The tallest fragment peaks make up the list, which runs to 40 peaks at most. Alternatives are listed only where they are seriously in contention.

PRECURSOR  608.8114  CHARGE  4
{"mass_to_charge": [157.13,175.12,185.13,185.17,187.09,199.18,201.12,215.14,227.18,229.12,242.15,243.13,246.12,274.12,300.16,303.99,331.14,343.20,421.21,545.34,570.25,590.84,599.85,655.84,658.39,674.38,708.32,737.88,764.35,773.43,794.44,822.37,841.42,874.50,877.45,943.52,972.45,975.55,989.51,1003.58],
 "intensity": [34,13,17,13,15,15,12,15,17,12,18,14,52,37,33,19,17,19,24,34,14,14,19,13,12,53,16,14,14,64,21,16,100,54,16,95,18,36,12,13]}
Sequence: DKPDNFQLFQSPHGK(+58.01)DLLFK
How sure: 15%
Alternative assignments: DKPDNFQLFQSPHGKDLLFK(+58.01) [10%]
Precursor neutral mass: 2431.216 Da
Peaks accounted for under the best match: 570.25 b5 | 655.84 y11-NH3²⁺ | 737.88 y12²⁺ | 794.44 y13²⁺

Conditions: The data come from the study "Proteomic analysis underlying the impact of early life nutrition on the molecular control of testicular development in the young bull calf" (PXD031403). Origin (species): Bos taurus. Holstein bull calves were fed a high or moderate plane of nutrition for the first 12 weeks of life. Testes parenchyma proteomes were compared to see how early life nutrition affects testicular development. The sample: material: testes parenchyma. Proteolysis was carried out with trypsin. Spectra were recorded on Q Exactive using HCD fragmentation.